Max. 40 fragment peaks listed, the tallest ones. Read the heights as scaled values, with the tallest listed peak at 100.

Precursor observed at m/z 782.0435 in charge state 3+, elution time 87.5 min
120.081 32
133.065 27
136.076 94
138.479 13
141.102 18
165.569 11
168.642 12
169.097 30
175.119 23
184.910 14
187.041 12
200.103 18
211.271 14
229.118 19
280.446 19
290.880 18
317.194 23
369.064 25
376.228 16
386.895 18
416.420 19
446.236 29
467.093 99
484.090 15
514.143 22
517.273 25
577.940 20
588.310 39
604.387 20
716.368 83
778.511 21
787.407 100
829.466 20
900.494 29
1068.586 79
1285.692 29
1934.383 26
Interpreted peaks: y(1) at 175.12, y(3) at 317.19, y(4) at 446.24, y(5) at 517.27, y(6) at 588.31, y(7) at 716.37, y(8) at 787.41, y(9) at 900.49, y(11) at 1068.59, internal PA-CO at 141.10, internal PA at 169.10, internal AQ at 200.10, F immonium at 120.08, Y immonium at 136.08
ID: TGFAYSDELEYPALAQAAEAAR (probable, 90%)
Mods: none
Chemical formula: C104H154N26O36
Calculated mass: 2343.1019 Da
Precursor error: +2.9 ppm
Backbone bonds with an ion: 9 of 21
Protein's organism: Candidatus Thiodictyon
Measured neutral mass: 2343.109 Da
Residues the ladder does not order: T1-Y11, P12-A13

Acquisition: The sample was taken from Candidatus Thiodictyon syntrophicum str. Cad16. Cleaved with trypsin. Mass spectrometer Q Exactive, fragmentation HCD.